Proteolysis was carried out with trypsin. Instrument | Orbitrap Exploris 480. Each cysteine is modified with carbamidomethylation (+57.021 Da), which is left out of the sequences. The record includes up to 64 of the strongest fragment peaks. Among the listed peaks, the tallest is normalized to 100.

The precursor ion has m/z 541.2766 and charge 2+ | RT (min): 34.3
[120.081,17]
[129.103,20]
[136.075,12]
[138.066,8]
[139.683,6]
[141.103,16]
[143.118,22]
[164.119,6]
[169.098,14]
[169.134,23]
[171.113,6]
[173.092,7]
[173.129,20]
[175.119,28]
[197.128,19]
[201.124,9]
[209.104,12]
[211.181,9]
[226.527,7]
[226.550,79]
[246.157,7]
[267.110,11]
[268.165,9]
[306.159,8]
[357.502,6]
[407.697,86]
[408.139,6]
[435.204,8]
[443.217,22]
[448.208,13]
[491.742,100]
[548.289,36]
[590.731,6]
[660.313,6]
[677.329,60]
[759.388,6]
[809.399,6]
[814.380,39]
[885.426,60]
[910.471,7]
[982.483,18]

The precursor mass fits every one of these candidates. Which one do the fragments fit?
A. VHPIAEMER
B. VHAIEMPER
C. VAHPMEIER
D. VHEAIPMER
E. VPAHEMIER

Which one? E, VPAHEMIER. b and y ions that find a matching peak: 4 for A, 3 for B, 5 for C, 4 for D and 11 for E.

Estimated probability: 99%
Interpreted peaks: {"141.10": "int PA-CO", "169.10": "int PA", "169.13": "a2", "175.12": "y1", "197.13": "b2", "209.10": "int AH", "267.11": "int HE", "268.17": "b3", "407.70": "y6(2+)", "443.22": "y7(2+)", "491.74": "y8(2+)", "548.29": "y4", "677.33": "y5", "814.38": "y6", "885.43": "y7", "982.48": "y8"}